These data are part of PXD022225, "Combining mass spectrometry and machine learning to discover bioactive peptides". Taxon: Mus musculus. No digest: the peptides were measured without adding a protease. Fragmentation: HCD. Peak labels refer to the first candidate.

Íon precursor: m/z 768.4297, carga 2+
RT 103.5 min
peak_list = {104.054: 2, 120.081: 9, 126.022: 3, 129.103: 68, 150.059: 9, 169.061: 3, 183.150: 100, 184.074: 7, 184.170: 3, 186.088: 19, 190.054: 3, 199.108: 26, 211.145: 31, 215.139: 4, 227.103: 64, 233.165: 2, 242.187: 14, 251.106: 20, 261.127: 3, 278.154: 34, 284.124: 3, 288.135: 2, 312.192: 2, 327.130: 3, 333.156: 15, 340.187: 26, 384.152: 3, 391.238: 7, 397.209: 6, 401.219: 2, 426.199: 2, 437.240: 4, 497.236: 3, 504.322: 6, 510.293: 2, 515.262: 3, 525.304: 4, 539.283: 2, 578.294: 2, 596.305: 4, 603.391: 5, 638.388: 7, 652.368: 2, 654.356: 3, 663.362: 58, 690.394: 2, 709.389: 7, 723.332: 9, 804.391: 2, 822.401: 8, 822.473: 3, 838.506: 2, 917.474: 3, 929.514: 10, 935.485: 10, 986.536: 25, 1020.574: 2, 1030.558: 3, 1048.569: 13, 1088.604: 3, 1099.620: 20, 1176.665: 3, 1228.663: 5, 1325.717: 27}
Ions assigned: imm. M at 104.054, y1 at 150.059, a2 at 183.150, int. PE-CO at 199.108, b2 at 211.145, int. PE at 227.103, int. LK at 242.187, y2-NH3 at 261.127, y2 at 278.154, int. PND at 327.130, int. IPE at 340.187, int. GPND at 384.152, y3 at 391.238, int. PELG at 397.209, int. PNDV at 426.199, b4 at 437.240, y4 at 504.322, int. PNDVL at 539.283, y5 at 603.391, int. PNDVLL at 652.368, y12-H2O(2+) at 654.356, y12(2+) at 663.362, y8 at 929.514, y9 at 986.536, y10 at 1099.620, y11 at 1228.663, y12 at 1325.717
Best match: PIPELGPNDVLLKM
Assignment confidence: very high, 99%
Modifications: none | Calculated mass: 1534.8429 Da | Matched intensity: 66% | Cleavages seen: 10 of 13 | Protein: Sorbitol dehydrogenase (Sord, Q64442) | Protein positions: 26-39 | Measured neutral mass: 1534.845 Da | Order taken from the database: P1-I2, P7-D9